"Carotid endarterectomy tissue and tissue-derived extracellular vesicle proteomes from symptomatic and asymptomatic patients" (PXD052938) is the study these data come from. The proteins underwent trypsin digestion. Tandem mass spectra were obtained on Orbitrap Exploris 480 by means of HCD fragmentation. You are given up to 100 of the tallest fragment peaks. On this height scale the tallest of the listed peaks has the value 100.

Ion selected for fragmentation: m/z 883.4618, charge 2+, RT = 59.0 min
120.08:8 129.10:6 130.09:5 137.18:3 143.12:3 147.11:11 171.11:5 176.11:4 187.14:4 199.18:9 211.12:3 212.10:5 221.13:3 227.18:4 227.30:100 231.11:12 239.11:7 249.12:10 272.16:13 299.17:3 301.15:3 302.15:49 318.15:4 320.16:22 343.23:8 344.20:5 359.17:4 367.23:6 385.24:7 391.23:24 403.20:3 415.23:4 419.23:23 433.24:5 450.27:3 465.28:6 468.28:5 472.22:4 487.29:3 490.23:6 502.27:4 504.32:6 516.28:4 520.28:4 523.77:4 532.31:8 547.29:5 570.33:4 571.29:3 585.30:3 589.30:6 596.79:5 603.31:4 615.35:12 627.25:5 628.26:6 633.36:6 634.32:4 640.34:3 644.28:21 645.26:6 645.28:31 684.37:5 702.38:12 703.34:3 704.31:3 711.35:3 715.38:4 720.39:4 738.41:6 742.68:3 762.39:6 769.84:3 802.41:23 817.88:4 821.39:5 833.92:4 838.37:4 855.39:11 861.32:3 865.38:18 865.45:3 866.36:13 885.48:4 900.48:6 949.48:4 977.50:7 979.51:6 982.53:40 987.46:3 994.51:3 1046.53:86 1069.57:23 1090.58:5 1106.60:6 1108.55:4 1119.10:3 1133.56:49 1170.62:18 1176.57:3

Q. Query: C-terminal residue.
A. That is lysine (K).

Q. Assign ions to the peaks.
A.
1046.53: y10
302.15: b3-H2O
1133.56: y11
982.53: y10-CH4SO
391.23: a4
419.23: b4
1069.57: y11-CH4SO
802.41: y8
320.16: b3
1170.62: y12-CH4SO
272.16: internal-TAV
702.38: b7-H2O
231.11: b2-H2O
615.35: b6-H2O
147.11: y1
249.12: b2
343.23: y3
120.08: immonium F
532.31: b5
385.24: internal-TAVL
504.32: a5
633.36: b6
129.10: y1-H2O
738.41: y8-CH4SO
130.09: y1-NH3
547.29: y5
949.48: y9
634.32: y6
885.48: y9-CH4SO
523.77: y10++
570.33: y6-CH4SO
720.39: b7
403.20: internal-FPAS
221.13: a2

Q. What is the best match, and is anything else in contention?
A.
#1 FTAVLTSPFPASGM[+15.9949]PVK [confident]

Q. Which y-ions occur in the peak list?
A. y1, y3, y5, y6, y8, y9, y10 and y11.